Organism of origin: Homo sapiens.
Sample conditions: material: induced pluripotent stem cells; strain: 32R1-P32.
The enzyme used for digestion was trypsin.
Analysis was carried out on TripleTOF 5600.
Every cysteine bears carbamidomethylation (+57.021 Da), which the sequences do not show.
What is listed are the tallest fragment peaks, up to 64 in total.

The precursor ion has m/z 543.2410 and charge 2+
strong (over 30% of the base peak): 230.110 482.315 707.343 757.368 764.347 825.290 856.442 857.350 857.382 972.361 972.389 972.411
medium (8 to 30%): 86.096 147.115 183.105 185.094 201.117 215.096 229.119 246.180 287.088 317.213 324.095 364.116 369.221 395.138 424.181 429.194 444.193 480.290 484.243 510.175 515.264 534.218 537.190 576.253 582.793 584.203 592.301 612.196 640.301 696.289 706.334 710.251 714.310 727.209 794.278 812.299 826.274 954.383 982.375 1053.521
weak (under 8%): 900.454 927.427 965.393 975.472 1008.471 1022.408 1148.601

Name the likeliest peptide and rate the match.
LDGCCYAVK (secure, 99%)

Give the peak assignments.
86.096 L/I immonium
147.115 y1
229.119 b2
246.180 y2
317.213 y3
395.138 int. CYA
429.194 y7++
480.290 y4
640.301 y5
857.350 y7
954.383 y8-H2O
972.389 y8

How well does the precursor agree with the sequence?
Theoretical m/z 543.2414; mass error -0.6 ppm.

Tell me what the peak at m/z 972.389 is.
The annotation at m/z 972.389 is y8, which stands for the last 8 residues (DGCCYAVK), charge 1+.